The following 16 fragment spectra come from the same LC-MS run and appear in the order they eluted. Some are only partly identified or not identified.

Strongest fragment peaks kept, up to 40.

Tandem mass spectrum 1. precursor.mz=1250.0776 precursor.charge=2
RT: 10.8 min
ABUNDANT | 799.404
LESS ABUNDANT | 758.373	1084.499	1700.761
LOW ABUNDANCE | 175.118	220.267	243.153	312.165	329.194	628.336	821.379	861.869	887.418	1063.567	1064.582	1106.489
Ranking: unknown

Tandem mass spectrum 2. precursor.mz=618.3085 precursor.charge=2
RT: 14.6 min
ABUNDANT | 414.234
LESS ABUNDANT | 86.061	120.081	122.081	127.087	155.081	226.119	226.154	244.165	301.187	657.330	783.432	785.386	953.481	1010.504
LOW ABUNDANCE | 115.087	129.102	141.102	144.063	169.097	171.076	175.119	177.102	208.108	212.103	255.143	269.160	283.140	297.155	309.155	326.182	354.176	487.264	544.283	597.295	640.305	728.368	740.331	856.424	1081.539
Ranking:
1. GPAGPGGPP(ox)GKDGR (0.35)
Assigned peaks: [(127.09, "a2"), (155.08, "b2"), (175.12, "y1"), (208.11, "b3-H2O"), (212.10, "int. GPG"), (226.12, "b3"), (255.14, "a4"), (283.14, "b4"), (309.16, "int. PGGP"), (856.42, "y9"), (953.48, "y10"), (1010.50, "y11"), (1081.54, "y12")]

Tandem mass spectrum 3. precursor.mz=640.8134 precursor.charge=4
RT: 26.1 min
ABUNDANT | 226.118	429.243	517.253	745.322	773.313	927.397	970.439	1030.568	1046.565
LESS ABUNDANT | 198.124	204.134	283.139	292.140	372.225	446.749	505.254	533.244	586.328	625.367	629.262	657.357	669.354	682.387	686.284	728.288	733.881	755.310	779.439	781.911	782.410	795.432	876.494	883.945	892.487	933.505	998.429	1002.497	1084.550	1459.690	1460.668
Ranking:
1. GDRGENGSPGAPGAPGHPGPP(ox)GPVGPAGK (0.30)
2. GDRGENGSPGAPGAP(ox)GHPGPPGPVGPAGK (0.20)
3. GDRGENGSPGAPGAPGHP(ox)GPPGPVGPAGK (0.15)
Same sequence; the site is what is uncertain.
Assigned peaks under the best match: [(204.13, "y2"), (226.12, "int. PGA"), (283.14, "int. GAPG"), (292.14, "int. PGH"), (372.23, "y4"), (429.24, "y5"), (446.75, "y10^2"), (517.25, "int. PGAPGH"), (625.37, "y7"), (629.26, "b6"), (669.35, "y15^2"), (682.39, "y8"), (686.28, "b7"), (745.32, "a8"), (755.31, "b8-H2O"), (773.31, "b8"), (781.91, "y18^2"), (782.41, "y18^2 13C"), (795.43, "y9"), (892.49, "y10"), (927.40, "b10"), (970.44, "a11"), (998.43, "b11"), (1046.57, "y12")]

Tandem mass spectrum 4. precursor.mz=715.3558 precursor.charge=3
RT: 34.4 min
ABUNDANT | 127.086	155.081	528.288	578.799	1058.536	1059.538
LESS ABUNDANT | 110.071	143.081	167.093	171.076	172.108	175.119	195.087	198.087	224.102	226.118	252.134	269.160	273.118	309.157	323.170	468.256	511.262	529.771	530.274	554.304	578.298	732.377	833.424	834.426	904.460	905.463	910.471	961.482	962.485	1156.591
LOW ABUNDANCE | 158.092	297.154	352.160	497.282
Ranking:
1. GASGPAGPPGAQGPPGLQGMPGER picked at isotope +1 (0.55)
Assigned peaks: [(158.09, "y1-NH3"), (175.12, "y1"), (198.09, "b3-H2O"), (273.12, "b4"), (352.16, "b5-H2O")]

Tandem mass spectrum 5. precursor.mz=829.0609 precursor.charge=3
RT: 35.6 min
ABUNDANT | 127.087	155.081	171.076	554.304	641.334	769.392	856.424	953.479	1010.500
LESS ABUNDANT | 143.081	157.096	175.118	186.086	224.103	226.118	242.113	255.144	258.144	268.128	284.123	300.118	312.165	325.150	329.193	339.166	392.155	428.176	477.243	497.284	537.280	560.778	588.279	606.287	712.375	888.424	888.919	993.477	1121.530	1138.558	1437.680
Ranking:
1. GAGPSGPQGPSGAPGPKGNSGEPGAPGN(deam)K (0.35)
Assigned peaks: [(186.09, "b3"), (641.33, "y7"), (888.92, "y20^2")]

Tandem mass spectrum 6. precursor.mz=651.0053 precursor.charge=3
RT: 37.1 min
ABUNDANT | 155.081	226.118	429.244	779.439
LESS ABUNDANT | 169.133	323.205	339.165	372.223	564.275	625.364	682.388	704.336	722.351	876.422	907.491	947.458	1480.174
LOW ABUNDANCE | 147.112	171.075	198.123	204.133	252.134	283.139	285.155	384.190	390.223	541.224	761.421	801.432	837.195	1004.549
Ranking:
1. TGPSGPPGAPGAPGAPGPVGPAGK (0.90)
Assigned peaks: [(147.11, "y1"), (155.08, "int. GP"), (204.13, "y2"), (226.12, "int. PGA"), (252.13, "int. GPP"), (283.14, "int. GAPG"), (339.17, "int. PSGP"), (372.22, "y4"), (390.22, "y9^2"), (429.24, "y5"), (625.36, "y7"), (682.39, "y8"), (704.34, "b9-H2O"), (722.35, "b9"), (779.44, "y9"), (876.42, "b11"), (907.49, "y11"), (947.46, "b12"), (1004.55, "y12")]

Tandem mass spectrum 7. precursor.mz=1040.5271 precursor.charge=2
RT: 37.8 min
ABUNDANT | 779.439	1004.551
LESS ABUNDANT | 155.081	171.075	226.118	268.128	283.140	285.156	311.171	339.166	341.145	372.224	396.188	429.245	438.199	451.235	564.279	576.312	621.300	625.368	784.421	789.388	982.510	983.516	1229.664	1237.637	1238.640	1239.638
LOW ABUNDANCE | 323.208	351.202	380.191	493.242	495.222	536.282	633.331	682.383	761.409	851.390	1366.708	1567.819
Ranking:
1. ETGPSGPPGAPGAPGAPGPVGPAGK (0.90)
Assigned peaks: [(226.12, "int. PGA"), (283.14, "int. GAPG"), (311.17, "int. GPVG"), (339.17, "int. PSGP"), (351.20, "int. PGPV"), (372.22, "y4"), (380.19, "int. PGAPG"), (429.25, "y5"), (493.24, "int. PSGPPG"), (625.37, "y7"), (682.38, "y8"), (779.44, "y9"), (851.39, "b10"), (1004.55, "y12"), (1229.66, "y15")]

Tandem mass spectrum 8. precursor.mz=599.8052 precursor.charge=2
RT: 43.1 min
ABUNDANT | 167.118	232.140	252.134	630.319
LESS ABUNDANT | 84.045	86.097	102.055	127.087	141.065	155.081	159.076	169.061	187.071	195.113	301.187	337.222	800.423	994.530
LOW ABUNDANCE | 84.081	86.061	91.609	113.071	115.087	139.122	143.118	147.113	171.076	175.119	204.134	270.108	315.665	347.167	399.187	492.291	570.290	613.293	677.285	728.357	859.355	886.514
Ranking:
1. EGP(ox)VGIP(ox)GIDGR (0.35)
2. EGP(ox)VGLP(ox)GIDGR (0.35)
I/L variants: identical fragment masses.
Assigned peaks under the best match: [(84.05, "E-H2O immonium"), (86.10, "L/I immonium"), (102.06, "a1"), (159.08, "a2"), (169.06, "b2-H2O"), (171.08, "int. GP(ox)"), (175.12, "y1"), (187.07, "b2"), (232.14, "y2"), (315.67, "y6^2"), (347.17, "y3"), (399.19, "b4"), (613.29, "y6-NH3"), (630.32, "y6"), (800.42, "y8"), (994.53, "y10-H2O")]

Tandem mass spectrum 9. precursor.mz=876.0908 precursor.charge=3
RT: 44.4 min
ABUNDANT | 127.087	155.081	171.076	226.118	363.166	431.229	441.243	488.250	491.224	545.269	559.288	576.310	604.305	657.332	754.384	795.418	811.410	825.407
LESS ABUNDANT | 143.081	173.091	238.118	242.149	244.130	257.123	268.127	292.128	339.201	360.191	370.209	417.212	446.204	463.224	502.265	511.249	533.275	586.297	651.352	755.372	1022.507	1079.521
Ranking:
1. GPPGESGAAGPTGPIGSRGPSGPPGPDGNK picked at isotope +1 (0.60)
Assigned peaks: [(127.09, "a2"), (155.08, "b2"), (244.13, "y2-NH3"), (257.12, "y5-NH3^2"), (463.22, "y10^2"), (795.42, "y17^2"), (1022.51, "y11"), (1079.52, "y12")]

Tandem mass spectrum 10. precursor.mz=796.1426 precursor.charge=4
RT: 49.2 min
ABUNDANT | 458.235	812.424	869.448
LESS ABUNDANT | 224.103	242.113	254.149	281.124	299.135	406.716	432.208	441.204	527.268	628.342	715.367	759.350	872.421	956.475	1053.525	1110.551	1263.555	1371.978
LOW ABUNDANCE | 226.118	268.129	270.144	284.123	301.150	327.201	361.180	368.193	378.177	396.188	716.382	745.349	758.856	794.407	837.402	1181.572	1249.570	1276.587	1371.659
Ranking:
1. GPSGPP(ox)GPDGNKGEPGVVGAVGTAGPSGPSGLPGER (0.35)
Assigned peaks: [(224.10, "b3-H2O"), (226.12, "int. AGP"), (242.11, "b3"), (254.15, "int. PGV"), (268.13, "int. GPP(ox)"), (281.12, "b4-H2O"), (284.12, "int. GEP"), (299.14, "b4"), (327.20, "int. VVGA"), (361.18, "y3"), (368.19, "a5"), (378.18, "b5-H2O"), (396.19, "b5"), (406.72, "y8^2"), (441.20, "y4-NH3"), (458.24, "y4"), (527.27, "y11^2"), (628.34, "y6"), (715.37, "y7"), (758.86, "b17^2"), (794.41, "y8-H2O"), (812.42, "y8"), (869.45, "y9"), (872.42, "b20^2"), (956.48, "y10"), (1053.53, "y11"), (1110.55, "y12"), (1181.57, "y13"), (1263.56, "b14")]

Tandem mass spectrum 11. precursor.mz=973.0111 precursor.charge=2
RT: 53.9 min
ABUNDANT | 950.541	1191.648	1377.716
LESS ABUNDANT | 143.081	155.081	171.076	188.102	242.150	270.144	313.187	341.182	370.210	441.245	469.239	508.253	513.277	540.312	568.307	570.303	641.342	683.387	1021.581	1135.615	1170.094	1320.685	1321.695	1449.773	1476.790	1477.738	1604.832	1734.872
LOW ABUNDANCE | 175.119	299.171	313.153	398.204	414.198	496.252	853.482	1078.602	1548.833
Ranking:
1. PGVSGSVGEPGPIGISGPPGAR (0.90)
Assigned peaks: [(155.08, "b2"), (175.12, "y1"), (313.19, "a4"), (341.18, "b4"), (370.21, "a5"), (398.20, "b5"), (641.34, "y7"), (1021.58, "y11"), (1078.60, "y12"), (1604.83, "y18")]

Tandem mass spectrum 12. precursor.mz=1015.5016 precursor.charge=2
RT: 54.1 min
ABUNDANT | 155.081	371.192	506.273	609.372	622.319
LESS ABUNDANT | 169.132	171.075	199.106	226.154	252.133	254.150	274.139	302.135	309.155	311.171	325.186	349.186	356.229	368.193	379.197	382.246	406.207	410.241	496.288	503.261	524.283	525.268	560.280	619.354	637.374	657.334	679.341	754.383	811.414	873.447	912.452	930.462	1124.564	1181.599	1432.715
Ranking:
1. TGDAGPVGPPGPPGPPGPPGPPSA (0.90)
Assigned peaks: [(252.13, "int. GPP"), (254.15, "int. GPV"), (274.14, "y3"), (309.16, "int. GPPG"), (311.17, "int. GPVG"), (325.19, "int. AGPV"), (349.19, "int. PPGP"), (371.19, "y4"), (406.21, "int. PGPPG"), (503.26, "int. PPGPPG"), (525.27, "y6"), (622.32, "y7"), (679.34, "y8"), (873.45, "y10"), (912.45, "y11-H2O"), (930.46, "y11"), (1124.56, "y13"), (1181.60, "y14"), (1432.72, "y17")]

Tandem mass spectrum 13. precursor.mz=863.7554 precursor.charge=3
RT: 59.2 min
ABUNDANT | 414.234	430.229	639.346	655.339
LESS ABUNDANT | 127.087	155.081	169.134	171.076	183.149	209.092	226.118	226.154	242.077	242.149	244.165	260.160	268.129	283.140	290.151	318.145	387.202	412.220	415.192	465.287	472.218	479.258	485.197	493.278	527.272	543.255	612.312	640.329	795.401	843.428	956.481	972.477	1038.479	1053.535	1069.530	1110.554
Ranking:
1. GSDGSVGPVGPAGP(ox)IGSAGPP(ox)GFPGAP(ox)GPK (0.25)
2. GSDGSVGPVGPAGP(ox)IGSAGPPGFP(ox)GAP(ox)GPK (0.05)
Same sequence; the site is what is uncertain.
Assigned peaks under the best match: [(226.12, "int. GPA"), (226.15, "y2-H2O"), (242.08, "b3-H2O"), (244.17, "y2"), (268.13, "int. GPP(ox)"), (283.14, "int. GPAG"), (318.15, "int. P(ox)GF"), (414.23, "y4"), (472.22, "int. P(ox)GFPG"), (479.26, "int. PVGPAG"), (485.20, "b6-H2O"), (527.27, "y11^2"), (543.26, "int. P(ox)GFPGA"), (639.35, "y7"), (843.43, "y9"), (956.48, "y10"), (1038.48, "b13"), (1053.54, "y11"), (1110.55, "y12")]

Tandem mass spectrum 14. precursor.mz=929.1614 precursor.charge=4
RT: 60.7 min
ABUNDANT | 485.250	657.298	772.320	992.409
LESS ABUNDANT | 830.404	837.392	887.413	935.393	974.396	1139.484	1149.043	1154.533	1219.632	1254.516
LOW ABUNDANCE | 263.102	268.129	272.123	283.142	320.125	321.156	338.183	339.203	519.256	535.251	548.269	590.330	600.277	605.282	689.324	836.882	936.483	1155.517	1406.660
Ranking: none found

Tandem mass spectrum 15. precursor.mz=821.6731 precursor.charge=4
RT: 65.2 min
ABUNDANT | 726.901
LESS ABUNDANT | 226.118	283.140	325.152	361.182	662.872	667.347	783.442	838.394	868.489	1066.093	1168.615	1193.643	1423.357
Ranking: unidentified

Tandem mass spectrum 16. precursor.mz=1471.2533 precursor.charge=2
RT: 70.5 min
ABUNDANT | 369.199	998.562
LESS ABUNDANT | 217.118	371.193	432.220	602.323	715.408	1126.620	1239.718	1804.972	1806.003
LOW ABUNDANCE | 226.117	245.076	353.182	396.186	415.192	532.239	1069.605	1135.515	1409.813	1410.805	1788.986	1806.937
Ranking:
1. GPSGEAGTAGPP(ox)GTPGPQGLLGAP(ox)GILGLP(ox)GSR (0.15)
2. GPSGEAGTAGPPGTP(ox)GPQGLLGAP(ox)GILGLP(ox)GSR (0.15)
Same sequence; the site is what is uncertain.
Assigned peaks under the best match: [(226.12, "int. PQ"), (353.18, "int. TPGP"), (371.19, "int. LP(ox)GS"), (415.19, "y4-NH3"), (432.22, "y4"), (602.32, "y6"), (715.41, "y7"), (998.56, "y10"), (1069.61, "y11"), (1126.62, "y12"), (1135.52, "b14-H2O"), (1239.72, "y13"), (1409.81, "y15"), (1410.81, "y15 13C"), (1788.99, "y19")]

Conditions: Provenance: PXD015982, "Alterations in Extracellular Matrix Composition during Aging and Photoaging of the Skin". Cryo-milled skin was extracted step-wise into a cellular fraction (NaCl/CHAPS), a soluble ECM fraction (chaotrope) and an insoluble ECM fraction (CNBr digest). Each fraction was digested by FASP with trypsin and analysed by nanoLC C18 120-min gradient on an LTQ Orbitrap Velos with top-20 CID. Conditions of this sample: organism: Homo sapiens; material: skin, hip; extract: insoluble ECM fraction (CNBr digest). Enzyme: trypsin. Spectra were acquired on LTQ Orbitrap Velos.